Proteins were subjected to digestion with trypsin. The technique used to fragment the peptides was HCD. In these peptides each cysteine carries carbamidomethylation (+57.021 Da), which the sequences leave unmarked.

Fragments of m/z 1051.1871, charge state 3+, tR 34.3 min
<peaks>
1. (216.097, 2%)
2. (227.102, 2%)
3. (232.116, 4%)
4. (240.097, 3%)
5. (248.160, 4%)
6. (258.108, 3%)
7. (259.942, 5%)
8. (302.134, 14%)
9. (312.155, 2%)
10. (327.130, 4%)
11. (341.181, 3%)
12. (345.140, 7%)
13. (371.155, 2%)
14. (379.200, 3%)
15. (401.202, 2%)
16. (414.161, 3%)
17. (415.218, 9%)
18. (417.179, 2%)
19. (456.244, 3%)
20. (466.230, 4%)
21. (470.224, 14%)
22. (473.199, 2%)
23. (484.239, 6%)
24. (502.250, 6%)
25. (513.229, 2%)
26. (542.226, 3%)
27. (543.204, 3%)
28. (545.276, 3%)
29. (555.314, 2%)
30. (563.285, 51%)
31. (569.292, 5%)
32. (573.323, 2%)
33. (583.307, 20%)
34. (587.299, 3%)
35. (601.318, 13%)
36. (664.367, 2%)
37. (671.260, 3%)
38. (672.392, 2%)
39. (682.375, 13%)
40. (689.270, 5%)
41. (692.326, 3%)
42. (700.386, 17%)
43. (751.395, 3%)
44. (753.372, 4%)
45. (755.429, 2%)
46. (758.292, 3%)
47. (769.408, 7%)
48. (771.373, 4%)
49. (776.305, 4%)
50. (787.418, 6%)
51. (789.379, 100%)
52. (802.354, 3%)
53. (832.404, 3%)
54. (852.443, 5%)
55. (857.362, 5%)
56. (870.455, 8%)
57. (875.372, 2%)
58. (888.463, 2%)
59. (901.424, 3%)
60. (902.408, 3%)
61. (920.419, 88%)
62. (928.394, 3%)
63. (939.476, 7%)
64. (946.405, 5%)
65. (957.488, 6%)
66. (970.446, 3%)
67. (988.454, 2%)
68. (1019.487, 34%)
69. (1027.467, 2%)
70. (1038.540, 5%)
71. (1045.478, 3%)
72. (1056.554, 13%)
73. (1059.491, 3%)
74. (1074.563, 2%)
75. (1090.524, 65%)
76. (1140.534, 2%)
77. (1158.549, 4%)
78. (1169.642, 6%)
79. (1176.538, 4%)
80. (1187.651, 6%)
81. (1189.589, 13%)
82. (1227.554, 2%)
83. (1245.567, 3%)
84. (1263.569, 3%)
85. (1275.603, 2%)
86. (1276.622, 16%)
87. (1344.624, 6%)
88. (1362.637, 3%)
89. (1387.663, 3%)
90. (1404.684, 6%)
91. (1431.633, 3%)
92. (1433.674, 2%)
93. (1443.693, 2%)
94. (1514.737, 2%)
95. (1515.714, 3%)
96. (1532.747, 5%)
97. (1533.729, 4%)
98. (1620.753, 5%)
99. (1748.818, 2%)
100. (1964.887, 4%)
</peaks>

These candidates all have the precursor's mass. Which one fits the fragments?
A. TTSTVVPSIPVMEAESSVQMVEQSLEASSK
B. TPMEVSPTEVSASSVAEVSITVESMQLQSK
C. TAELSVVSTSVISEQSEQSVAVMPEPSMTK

Answer: C

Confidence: high, 99%
Marked peaks: 789.379: y7, 920.419: y8, 1090.524: y10, 563.285: y5, 1019.487: y9, 583.307: b6-H2O, 700.386: b7, 1276.622: y12, 302.134: b3, 1189.589: y11, 601.318: b6, 1056.554: b11-H2O, 682.375: b7-H2O, 415.218: b4, 870.455: b9-H2O, 345.140: SEQ internal, 769.408: b8-H2O, 1187.651: b12, 484.239: b5-H2O, 502.250: b5, 957.488: b10-H2O, 1169.642: b12-H2O, 787.418: b8, 1404.684: y13, 1620.753: y15, 248.160: y2, 771.373: y7-H2O, 466.230: y4, 1533.729: y14, 327.130: SEQ-H2O internal, 1964.887: y18, 902.408: y8-H2O, 379.200: y3, 542.226: PEPSM internal, 1387.663: y13-NH3, 545.276: y5-H2O, 1515.714: y14-H2O, 692.326: y6, 258.108: EQ internal, 240.097: EQ-H2O internal, 888.463: b9, 1748.818: y16, 473.199: QSEQ internal, 227.102: PE internal, 573.323: a6, 672.392: a7, 216.097: QS internal, 1074.563: b11, 417.179: PSMT internal, 401.202: AELS internal